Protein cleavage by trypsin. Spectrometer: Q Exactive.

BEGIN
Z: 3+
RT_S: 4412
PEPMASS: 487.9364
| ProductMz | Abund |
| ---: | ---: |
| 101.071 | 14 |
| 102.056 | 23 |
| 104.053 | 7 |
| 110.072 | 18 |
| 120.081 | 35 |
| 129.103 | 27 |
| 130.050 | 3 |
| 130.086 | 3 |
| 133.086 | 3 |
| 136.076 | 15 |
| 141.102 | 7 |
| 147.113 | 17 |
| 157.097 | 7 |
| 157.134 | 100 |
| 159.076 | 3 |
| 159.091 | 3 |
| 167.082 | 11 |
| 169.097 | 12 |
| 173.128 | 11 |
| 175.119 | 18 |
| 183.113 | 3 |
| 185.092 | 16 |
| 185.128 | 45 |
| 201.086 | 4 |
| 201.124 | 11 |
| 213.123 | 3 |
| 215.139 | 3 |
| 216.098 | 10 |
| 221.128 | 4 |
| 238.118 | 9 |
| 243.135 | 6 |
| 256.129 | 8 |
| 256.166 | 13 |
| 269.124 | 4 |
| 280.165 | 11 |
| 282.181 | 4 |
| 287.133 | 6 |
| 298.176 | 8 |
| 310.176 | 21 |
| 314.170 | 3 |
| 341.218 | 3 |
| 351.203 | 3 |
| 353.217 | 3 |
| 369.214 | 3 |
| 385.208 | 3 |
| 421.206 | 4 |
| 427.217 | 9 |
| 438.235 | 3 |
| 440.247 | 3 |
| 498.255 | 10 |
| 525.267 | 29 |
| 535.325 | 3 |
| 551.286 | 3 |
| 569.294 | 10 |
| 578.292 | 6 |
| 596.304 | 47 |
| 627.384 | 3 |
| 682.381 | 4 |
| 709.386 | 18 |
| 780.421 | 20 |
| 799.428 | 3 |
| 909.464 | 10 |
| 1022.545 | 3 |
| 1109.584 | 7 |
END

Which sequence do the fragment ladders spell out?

For the precursor at m/z 487.9364 in charge state 3+, the neutral mass is 1460.787 Da.

The y ladder begins at 19.018 (water plus a proton) and is read from the C-terminus:
y1 147.113: +128.095 = K
y2 310.176: +163.063 = Y
y3 438.235: +128.059 = Q
y4 525.267: +87.032 = S
y5 596.304: +71.037 = A
y6 709.386: +113.082 = L/I
y7 780.421: +71.035 = A
y8 909.464: +129.043 = E
y9 1022.545: +113.081 = L/I
y10 1109.584: +87.039 = S
Spacing between the final y ion and MH+: 352.21 = unidentified residues

b ladder (N-terminus first), start = proton (1.007):
b2 185.128: +184.121 = perhaps A + L/I (order unknown)
b3 256.166: +71.038 = A
b4 353.217: +97.051 = P
b5 440.247: +87.030 = S
b7 682.381: +242.134 = perhaps E + L/I, or K + N (order unknown)

Sequence with mass gaps: <184.121>APSLEALASQYK. Any L could be I.

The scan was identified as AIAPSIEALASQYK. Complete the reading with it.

Gap 184.121 -> AI (184.121)
Calculated mass 1460.787 Da; observed 1460.787 Da.

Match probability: 0.99
Peak identities: Q immonium at 101.07 | E immonium at 102.06 | y1-H2O at 129.10 | y1-NH3 at 130.09 | Y immonium at 136.08 | int(AP-CO) at 141.10 | y1 at 147.11 | int(PS-CO) at 157.10 | a2 at 157.13 | int(AS) at 159.08 | int(PS-H2O) at 167.08 | int(AP) at 169.10 | int(SI-CO) at 173.13 | int(SI-H2O) at 183.11 | int(PS) at 185.09 | b2 at 185.13 | int(EA) at 201.09 | int(SI) at 201.12 | int(IE-CO) at 215.14 | int(SQ) at 216.10 | int(APS-H2O) at 238.12 | int(IE) at 243.14 | int(APS) at 256.13 | b3 at 256.17 | int(ASQ-H2O) at 269.12 | int(PSI-H2O) at 280.17 | int(IAP) at 282.18 | int(ASQ) at 287.13 | int(PSI) at 298.18 | y2 at 310.18 | int(IEA) at 314.17 | b4 at 353.22 | int(IAPS) at 369.21 | int(EALA) at 385.21 | y3-NH3 at 421.21 | int(PSIE) at 427.22 | y3 at 438.24 | b5 at 440.25 | int(PSIEA) at 498.26 | y4 at 525.27 | b6-H2O at 535.33 | y5-H2O at 578.29 | y5 at 596.30 | b7 at 682.38 | y6 at 709.39 | y7 at 780.42 | y8 at 909.46 | y9 at 1022.55 | y10 at 1109.58